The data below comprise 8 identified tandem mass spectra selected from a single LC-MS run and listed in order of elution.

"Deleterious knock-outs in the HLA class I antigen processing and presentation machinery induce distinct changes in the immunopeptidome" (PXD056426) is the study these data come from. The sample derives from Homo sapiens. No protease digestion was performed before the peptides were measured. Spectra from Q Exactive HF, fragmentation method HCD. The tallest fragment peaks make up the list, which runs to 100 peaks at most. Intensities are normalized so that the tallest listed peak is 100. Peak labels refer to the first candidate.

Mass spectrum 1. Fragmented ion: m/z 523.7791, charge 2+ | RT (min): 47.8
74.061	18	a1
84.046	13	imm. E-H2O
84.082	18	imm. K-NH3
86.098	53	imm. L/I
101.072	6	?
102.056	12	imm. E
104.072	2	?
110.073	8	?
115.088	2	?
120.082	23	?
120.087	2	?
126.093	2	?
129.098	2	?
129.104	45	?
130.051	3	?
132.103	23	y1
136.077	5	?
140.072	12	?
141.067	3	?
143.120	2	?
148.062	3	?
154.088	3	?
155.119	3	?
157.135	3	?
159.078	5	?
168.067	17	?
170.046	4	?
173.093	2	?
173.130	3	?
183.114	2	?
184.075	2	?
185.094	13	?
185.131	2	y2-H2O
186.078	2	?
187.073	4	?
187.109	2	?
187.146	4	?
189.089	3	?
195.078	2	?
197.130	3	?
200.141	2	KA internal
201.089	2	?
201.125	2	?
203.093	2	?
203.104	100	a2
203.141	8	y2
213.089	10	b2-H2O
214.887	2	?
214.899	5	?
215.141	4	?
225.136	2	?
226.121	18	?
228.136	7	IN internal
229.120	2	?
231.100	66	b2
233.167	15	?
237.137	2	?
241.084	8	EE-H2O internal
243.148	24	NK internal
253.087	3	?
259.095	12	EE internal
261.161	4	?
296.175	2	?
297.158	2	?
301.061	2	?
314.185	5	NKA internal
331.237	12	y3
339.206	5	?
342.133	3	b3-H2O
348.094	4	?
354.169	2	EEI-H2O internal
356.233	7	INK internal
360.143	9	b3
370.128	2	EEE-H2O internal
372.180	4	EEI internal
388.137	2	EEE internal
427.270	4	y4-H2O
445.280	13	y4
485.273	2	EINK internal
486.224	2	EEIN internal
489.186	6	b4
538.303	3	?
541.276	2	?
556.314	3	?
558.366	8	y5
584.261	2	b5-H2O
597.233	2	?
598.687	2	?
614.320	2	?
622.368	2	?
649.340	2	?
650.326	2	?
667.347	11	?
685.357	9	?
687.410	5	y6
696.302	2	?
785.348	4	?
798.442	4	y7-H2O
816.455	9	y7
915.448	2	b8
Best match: TEEEINKAL
Probability correct: 99%
Precursor mass error: +13.8 ppm; Share of listed intensity explained: 60%; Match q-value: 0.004

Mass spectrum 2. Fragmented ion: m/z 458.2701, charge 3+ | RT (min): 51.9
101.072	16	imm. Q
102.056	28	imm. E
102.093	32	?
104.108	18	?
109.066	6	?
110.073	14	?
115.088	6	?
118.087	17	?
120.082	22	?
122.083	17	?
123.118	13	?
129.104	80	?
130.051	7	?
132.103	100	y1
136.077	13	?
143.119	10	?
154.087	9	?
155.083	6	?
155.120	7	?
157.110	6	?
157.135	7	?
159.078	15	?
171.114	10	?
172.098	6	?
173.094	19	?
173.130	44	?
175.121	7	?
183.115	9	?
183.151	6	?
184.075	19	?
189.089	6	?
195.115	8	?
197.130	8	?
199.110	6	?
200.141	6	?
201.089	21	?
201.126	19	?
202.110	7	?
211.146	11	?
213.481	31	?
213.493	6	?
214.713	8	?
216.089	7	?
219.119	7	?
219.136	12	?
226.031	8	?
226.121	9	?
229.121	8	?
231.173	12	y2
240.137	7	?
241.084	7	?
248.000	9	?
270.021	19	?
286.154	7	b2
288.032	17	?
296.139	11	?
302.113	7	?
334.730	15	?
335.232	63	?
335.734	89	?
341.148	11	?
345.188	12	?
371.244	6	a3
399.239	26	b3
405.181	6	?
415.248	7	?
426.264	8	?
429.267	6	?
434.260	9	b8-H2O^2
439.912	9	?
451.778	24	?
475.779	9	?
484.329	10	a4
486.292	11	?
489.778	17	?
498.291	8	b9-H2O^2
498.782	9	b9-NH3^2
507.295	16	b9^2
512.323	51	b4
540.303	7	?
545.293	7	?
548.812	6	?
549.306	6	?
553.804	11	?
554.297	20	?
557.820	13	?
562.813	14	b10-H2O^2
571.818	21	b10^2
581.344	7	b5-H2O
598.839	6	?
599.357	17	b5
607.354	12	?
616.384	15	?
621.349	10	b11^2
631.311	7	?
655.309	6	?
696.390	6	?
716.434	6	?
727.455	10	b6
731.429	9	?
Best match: REIISKGTQEVL
Probability correct: 99%
Precursor mass error: +11.9 ppm; Share of listed intensity explained: 25%; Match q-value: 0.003

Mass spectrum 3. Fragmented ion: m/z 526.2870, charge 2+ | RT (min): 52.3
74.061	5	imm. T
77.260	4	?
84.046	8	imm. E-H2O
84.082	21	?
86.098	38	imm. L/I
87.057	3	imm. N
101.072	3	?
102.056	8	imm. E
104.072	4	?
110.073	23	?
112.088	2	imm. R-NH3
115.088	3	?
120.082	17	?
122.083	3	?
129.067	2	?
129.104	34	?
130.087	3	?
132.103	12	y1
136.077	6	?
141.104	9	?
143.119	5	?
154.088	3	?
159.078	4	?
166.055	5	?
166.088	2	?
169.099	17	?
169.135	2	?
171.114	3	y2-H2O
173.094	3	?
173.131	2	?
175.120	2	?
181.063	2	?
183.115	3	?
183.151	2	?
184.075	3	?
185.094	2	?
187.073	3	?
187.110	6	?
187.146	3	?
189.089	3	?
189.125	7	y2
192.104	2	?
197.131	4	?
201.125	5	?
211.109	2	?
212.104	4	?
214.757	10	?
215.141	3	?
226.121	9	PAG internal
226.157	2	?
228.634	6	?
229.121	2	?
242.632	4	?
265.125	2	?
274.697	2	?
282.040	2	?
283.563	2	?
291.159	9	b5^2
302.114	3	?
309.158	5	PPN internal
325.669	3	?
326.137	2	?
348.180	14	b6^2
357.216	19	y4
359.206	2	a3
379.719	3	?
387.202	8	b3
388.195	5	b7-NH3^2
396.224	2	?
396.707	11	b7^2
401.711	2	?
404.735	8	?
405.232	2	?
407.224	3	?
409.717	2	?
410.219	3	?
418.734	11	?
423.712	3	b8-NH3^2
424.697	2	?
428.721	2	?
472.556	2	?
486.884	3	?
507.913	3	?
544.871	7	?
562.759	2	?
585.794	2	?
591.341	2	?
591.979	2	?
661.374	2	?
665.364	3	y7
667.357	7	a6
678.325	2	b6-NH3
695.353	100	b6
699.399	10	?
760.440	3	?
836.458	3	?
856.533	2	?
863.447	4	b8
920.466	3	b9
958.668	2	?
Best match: RETPPNPAGL
Probability correct: 99%
Precursor mass error: +13.0 ppm; Share of listed intensity explained: 45%; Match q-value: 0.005

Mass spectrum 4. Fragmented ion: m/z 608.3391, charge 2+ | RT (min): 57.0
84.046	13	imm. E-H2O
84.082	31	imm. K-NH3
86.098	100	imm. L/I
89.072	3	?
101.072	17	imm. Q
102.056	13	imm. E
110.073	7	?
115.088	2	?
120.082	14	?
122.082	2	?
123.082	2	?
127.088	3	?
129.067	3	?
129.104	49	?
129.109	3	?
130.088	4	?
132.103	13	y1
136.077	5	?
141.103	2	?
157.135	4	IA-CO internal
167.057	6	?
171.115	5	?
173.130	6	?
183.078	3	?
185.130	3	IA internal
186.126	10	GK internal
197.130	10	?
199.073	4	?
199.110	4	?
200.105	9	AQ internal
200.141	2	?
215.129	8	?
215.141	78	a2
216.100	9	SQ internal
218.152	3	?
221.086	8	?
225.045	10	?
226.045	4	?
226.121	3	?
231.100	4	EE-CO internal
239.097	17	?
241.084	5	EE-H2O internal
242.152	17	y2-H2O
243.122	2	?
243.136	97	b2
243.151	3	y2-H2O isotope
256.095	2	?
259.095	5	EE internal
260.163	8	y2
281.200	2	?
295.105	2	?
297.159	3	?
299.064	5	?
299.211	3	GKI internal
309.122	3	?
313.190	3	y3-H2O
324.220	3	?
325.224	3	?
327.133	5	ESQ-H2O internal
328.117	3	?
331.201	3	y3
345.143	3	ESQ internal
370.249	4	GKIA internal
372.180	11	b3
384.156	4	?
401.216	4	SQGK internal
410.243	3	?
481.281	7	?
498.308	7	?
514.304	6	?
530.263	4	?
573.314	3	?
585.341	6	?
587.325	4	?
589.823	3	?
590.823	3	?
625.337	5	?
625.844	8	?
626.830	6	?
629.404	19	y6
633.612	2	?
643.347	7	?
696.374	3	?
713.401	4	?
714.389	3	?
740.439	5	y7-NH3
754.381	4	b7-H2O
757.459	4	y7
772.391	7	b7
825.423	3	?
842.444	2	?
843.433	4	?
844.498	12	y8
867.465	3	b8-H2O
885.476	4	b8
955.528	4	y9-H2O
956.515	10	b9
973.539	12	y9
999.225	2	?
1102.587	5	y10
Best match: LEESQGKIAQL
Probability correct: 99%
Precursor mass error: +10.7 ppm; Share of listed intensity explained: 64%; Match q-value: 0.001

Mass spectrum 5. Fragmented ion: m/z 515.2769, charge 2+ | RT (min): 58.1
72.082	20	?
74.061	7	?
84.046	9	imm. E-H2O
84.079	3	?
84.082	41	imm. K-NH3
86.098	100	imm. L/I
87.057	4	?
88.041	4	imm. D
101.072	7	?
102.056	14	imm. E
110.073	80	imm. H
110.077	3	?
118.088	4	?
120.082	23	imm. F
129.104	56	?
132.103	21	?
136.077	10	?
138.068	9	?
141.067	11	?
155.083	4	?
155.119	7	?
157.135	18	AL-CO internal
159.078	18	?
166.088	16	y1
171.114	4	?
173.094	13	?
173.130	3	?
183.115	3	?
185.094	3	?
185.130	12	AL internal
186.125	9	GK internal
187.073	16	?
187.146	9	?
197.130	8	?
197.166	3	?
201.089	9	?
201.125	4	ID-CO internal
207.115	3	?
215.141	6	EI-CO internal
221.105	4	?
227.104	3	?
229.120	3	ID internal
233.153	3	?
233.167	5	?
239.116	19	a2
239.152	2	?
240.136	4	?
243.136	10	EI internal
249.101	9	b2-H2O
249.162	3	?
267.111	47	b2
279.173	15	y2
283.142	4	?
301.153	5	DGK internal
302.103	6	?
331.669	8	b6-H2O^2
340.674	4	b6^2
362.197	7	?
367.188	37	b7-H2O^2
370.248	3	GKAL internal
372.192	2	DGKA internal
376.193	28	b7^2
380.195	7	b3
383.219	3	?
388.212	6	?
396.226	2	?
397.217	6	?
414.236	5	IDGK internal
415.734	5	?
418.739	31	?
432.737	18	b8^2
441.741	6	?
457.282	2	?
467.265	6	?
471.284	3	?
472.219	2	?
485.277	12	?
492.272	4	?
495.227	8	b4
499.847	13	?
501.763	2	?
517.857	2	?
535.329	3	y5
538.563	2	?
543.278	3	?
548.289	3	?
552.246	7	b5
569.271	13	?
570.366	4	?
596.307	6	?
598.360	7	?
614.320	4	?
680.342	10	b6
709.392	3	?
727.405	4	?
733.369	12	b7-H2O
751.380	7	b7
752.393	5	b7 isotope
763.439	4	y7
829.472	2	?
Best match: HEIDGKALF
Probability correct: 99%
Precursor mass error: +9.9 ppm; Share of listed intensity explained: 57%; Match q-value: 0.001

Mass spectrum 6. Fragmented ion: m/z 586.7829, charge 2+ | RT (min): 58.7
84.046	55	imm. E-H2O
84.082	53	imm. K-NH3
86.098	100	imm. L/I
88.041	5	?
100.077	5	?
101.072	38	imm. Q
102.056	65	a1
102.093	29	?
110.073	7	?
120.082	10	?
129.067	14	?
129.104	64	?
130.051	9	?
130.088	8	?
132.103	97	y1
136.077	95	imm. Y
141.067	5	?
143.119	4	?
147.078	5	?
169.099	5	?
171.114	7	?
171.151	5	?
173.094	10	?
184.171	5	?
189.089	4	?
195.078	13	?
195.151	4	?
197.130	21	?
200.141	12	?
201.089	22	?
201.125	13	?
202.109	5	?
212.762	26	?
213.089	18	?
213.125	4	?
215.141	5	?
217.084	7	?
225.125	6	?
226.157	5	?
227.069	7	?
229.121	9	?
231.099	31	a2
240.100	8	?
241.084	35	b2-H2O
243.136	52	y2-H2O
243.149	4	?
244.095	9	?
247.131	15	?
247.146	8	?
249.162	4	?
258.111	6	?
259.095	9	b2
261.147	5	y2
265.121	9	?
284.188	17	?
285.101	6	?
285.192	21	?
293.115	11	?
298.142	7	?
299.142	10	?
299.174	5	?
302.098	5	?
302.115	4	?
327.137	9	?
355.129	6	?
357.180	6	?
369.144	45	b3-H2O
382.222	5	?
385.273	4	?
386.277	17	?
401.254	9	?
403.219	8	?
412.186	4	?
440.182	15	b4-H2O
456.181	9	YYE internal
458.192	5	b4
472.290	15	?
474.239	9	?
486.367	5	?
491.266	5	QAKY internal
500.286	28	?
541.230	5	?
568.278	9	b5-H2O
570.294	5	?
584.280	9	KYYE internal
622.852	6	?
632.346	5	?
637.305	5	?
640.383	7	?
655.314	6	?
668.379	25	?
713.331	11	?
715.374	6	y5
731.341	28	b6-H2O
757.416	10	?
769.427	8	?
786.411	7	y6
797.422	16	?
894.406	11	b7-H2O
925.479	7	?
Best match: EEQAKYYEL
Probability correct: 99%
Precursor mass error: +9.8 ppm; Share of listed intensity explained: 51%; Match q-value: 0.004

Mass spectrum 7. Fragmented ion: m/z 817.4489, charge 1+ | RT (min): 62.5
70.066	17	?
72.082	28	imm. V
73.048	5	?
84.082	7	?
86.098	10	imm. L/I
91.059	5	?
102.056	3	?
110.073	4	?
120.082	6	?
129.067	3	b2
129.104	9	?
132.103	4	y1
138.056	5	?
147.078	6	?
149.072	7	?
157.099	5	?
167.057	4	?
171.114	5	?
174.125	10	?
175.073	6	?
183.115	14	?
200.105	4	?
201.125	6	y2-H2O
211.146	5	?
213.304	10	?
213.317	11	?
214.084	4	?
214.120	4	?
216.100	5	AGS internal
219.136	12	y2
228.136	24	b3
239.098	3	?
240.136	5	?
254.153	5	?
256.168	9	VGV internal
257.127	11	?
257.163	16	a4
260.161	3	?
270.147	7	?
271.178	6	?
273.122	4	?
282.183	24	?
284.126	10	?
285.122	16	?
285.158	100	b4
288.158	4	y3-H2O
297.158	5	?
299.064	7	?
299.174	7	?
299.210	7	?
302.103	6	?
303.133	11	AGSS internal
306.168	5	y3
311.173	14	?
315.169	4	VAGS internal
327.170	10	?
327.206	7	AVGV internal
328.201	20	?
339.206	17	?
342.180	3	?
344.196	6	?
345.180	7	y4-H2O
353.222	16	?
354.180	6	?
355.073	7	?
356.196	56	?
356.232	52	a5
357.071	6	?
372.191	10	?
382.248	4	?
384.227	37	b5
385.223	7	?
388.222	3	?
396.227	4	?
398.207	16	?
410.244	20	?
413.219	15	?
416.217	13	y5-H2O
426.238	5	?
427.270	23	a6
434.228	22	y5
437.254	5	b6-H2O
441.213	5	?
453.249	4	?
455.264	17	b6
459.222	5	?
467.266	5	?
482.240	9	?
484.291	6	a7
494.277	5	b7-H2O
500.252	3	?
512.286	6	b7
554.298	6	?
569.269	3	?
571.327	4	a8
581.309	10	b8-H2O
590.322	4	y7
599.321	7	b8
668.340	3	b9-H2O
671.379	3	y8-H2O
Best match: GAVGVAGSSL
Probability correct: 90%
Lower-ranked matches: VANVAGSSL (5%)
Precursor mass error: +9.2 ppm; Share of listed intensity explained: 45%; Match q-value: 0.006

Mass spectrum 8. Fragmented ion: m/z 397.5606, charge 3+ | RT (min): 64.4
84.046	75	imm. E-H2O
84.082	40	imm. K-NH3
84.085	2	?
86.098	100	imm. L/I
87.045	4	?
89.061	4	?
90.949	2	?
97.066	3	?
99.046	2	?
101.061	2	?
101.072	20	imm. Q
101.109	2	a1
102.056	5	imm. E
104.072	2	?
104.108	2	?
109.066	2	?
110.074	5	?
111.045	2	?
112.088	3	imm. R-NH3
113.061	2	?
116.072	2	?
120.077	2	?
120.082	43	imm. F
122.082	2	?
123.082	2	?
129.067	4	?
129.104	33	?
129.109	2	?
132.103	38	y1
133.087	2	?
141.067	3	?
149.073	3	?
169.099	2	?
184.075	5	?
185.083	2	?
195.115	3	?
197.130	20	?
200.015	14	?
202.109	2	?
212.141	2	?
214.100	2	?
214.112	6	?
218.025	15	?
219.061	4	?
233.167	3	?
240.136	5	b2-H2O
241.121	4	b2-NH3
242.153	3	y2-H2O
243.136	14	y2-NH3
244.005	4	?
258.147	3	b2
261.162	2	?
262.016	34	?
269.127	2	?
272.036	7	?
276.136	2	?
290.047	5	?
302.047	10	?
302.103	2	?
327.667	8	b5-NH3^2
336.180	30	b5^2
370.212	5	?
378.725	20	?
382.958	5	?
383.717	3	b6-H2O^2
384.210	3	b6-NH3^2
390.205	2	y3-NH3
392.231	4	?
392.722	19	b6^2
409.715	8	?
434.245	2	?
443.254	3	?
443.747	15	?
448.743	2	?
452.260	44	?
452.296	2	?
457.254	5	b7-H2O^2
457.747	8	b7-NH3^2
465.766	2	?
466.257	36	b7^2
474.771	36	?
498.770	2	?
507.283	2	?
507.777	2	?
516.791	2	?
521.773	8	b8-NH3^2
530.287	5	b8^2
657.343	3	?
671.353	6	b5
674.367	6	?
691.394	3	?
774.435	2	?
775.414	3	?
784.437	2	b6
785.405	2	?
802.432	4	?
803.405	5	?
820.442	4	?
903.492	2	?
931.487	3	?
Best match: KEQERIFQL
Probability correct: 99%
Precursor mass error: +12.1 ppm; Share of listed intensity explained: 53%; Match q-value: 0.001